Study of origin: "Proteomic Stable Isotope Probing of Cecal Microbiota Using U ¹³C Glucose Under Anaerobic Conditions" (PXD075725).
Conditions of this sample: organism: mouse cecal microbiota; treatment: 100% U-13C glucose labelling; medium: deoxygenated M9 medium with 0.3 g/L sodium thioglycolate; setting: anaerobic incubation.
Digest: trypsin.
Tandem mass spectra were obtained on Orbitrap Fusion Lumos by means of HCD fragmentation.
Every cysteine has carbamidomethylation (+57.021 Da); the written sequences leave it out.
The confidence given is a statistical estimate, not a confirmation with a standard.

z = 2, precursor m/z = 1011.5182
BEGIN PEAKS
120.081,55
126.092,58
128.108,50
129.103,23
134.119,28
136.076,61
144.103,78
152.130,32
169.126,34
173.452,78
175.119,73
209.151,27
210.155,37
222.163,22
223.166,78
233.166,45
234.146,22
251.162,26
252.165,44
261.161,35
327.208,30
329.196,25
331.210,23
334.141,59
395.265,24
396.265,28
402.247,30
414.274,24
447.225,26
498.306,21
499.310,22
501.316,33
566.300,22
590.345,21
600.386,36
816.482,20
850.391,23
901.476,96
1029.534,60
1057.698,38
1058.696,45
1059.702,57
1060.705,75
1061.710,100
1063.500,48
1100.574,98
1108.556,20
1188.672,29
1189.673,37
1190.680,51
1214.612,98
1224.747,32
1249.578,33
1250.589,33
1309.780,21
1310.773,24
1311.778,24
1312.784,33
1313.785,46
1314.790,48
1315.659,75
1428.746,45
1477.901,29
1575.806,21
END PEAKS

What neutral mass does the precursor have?
2021.022 Da, which is the difference m/z − 1.00728 multiplied by 2.

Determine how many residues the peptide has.
Its length is 19 residues.

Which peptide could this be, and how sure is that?
LFGEFLTNAQGEDVVAGVR, near certain

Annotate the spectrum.
175.119 y(1); 331.210 y(3); 402.247 y(4); 501.316 y(5); 600.386 y(6); 901.476 y(9); 1029.534 y(10); 1100.574 y(11); 1214.612 y(12); 1315.659 y(13); 1428.746 y(14); 1575.806 y(15); 261.161 b(2); 447.225 b(4); 233.166 a(2); 334.141 internal FGE; 120.081 Imm-F

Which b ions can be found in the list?
b2 and b4.

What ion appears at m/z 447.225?
Peak m/z 447.225 -> b(4): the first 4 residues (LFGE), charge 1+.

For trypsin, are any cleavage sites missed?
No, none.

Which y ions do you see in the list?
y1, y3, y4, y5, y6, y9, y10, y11, y12, y13, y14 and y15.